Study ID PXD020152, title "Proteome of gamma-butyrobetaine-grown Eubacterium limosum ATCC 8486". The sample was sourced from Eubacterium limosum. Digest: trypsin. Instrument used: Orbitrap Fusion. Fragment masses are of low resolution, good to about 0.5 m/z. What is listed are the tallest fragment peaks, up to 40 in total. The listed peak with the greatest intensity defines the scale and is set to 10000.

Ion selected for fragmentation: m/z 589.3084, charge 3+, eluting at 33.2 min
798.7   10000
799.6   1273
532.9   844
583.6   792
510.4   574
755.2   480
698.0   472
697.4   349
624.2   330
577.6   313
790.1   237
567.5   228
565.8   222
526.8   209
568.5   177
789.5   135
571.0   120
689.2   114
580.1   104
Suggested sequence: AVSDFLDHIHLELEK
Reliability: near certain, 99%
Molecular formula: C80H124N20O25
Precursor error: -0.7 ppm
Matched intensity: 67%
Bond coverage: 3 of 14
Fragment assignments: 798.7 is y13++, 532.9 is y13+++, 697.4 is y11++, 567.5 is y9++